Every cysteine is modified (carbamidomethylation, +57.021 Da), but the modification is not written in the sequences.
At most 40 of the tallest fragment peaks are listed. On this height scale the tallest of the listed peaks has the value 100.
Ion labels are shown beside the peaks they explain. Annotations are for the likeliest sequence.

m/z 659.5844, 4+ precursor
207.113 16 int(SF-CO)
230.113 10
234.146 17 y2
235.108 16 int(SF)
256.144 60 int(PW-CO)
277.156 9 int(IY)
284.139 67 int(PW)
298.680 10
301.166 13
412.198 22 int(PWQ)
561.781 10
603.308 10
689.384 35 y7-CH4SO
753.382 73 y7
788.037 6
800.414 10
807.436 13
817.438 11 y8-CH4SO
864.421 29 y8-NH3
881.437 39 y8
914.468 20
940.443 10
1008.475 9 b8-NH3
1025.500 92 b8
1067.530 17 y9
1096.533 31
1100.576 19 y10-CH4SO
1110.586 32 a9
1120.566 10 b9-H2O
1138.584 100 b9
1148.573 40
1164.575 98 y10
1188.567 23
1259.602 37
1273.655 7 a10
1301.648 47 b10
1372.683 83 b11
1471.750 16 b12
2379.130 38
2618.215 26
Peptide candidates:
- RKAFCSFQIYAVPWQGTM(ox)TLSK, 90%
Calculated mass: 2634.3087 Da; Mass error: -0.1 ppm; Intensity explained: 75%; Cleavages seen: 9 of 21; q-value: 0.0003; Protein match: Cystatin-C (CST3, P01034); Precursor neutral mass: 2634.308 Da; Stretches of unproven order: R1-Q8, G16-L20, S21-K22

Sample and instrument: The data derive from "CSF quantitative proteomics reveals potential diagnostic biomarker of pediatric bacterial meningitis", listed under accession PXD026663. Organism(s): Homo sapiens. Sample conditions: material: cerebrospinal fluid. Digestion was done with trypsin. The measurements were made on Q Exactive. Peaks come from MaxQuant's processed lists, in which most multiply charged fragments are given as 1+.